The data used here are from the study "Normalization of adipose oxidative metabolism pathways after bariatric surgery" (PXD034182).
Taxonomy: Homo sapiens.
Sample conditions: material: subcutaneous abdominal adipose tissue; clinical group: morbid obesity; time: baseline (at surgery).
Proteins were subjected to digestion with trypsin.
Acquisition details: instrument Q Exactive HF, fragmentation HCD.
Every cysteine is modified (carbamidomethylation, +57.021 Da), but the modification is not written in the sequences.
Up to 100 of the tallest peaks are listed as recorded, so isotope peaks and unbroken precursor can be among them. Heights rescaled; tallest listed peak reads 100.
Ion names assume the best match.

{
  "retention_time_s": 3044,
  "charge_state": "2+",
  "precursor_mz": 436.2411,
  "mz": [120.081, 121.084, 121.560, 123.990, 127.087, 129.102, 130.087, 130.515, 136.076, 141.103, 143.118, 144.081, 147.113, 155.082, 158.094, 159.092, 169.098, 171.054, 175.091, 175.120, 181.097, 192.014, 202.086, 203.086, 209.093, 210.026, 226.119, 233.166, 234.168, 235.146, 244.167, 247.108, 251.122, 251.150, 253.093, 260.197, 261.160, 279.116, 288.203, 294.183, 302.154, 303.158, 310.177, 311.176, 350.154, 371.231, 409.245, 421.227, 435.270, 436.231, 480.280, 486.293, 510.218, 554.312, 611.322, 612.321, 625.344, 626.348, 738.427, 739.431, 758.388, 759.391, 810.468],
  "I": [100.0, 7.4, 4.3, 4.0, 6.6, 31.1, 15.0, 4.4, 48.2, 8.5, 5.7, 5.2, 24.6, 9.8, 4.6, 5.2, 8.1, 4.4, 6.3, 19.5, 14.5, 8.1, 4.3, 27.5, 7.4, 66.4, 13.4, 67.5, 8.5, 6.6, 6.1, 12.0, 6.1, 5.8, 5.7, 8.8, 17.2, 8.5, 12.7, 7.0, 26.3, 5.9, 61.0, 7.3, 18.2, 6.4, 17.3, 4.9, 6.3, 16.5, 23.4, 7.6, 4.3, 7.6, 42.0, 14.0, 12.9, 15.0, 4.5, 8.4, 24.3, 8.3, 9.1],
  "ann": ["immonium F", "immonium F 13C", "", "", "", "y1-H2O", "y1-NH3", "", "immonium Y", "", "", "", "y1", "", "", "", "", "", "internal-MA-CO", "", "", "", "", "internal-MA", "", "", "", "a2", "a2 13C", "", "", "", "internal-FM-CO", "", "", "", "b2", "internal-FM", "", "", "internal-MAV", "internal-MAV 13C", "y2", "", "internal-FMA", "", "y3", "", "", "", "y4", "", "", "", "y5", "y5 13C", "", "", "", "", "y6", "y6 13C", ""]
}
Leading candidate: LFMAVYK
Est. probability: 99%
Molecular formula: C43H66N8O9S
Calculated mass: 870.4673 Da
Mass error: +0.3 ppm
Intensity explained: 62%
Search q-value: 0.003
Organism: Homo sapiens
Specificity: one end was not made by the enzyme